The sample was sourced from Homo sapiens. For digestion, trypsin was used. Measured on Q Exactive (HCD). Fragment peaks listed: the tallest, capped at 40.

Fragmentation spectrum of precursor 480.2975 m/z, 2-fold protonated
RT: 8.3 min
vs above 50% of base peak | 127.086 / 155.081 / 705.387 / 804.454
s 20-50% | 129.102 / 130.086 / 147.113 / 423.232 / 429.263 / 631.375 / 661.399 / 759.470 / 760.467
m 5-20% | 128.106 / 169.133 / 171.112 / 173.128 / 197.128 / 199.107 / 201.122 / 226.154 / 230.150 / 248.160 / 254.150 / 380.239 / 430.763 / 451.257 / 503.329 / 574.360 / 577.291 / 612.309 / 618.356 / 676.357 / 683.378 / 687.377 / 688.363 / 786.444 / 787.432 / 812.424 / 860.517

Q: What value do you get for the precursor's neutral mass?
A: The calculation (m/z − 1.00728) × 2 returns 958.580 Da.

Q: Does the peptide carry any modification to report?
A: Negative.

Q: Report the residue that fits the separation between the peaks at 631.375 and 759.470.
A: Gap: 128.095 | Match: lysine (K) | Residue mass: 128.095

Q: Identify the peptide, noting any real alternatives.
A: VTKGNVTIK (98%)

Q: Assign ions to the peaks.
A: 129.102 (y1-H2O), 130.086 (y1-NH3), 147.113 (y1), 173.128 (a2), 201.122 (b2), 380.239 (y7++), 430.763 (y8++), 574.360 (y5), 631.375 (y6), 759.470 (y7), 860.517 (y8)

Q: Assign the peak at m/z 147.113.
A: Peak at m/z 147.113, assigned y1: the last residue (K), charge 1+.

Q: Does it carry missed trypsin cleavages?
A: After K3; 1 in total.

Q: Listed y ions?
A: y1, y5, y6, y7 and y8.